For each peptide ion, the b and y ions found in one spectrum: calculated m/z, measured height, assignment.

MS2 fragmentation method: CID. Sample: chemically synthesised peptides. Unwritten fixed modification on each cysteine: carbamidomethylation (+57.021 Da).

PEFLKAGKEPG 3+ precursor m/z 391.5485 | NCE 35
173.092 = 43 y2, 227.103 = 39 b2, 279.648 = 61 y6++, 302.135 = 6 y3, 308.179 = 7 b5++,
343.697 = 47 b6++, 372.208 = 13 b7++, 374.171 = 54 b3, 400.237 = 5 y8++, 430.230 = 8 y4,
436.255 = 11 b8++, 473.771 = 85 y9++, 487.255 = 100 b4, 500.777 = 30 b9++, 538.293 = 64 y10++,
558.288 = 65 y6, 615.350 = 22 b5, 686.387 = 8 b6, 799.467 = 2 y8

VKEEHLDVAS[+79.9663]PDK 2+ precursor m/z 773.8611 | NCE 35
228.171 = 37 b2, 262.140 = 14 y2, 357.213 = 62 b3, 359.193 = 68 y3, 368.703 = 2 b6++,
426.217 = 12 b7++, 462.707 = 6 y8++, 486.256 = 9 b4, 511.269 = 3 b9++, 526.191 = 22 y4,
531.237 = 4 y9++, 594.768 = 6 b10++, 597.228 = 18 y5, 623.315 = 48 b5, 643.295 = 25 b11++,
660.279 = 72 y11++, 696.296 = 46 y6, 700.808 = 70 b12++, 724.327 = 85 y12++, 736.399 = 100 b6,
811.323 = 32 y7, 851.426 = 86 b7, 924.407 = 18 y8, 950.494 = 54 b8, 1021.531 = 75 b9,
1061.466 = 16 y9, 1188.530 = 9 b10, 1190.509 = 7 y10, 1285.582 = 3 b11, 1319.552 = 4 y11,
1400.609 = 19 b12, 1447.646 = 5 y12

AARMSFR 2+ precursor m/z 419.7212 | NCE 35
143.081 = 12 b2, 175.119 = 54 y1, 215.615 = 1 b4++, 259.131 = 1 b5++, 270.634 = 4 y4++,
299.183 = 29 b3, 322.187 = 11 y2, 332.665 = 4 b6++, 348.684 = 18 y5++, 384.203 = 18 y6++,
409.219 = 38 y3, 430.223 = 10 b4, 517.255 = 24 b5, 540.260 = 100 y4, 664.324 = 89 b6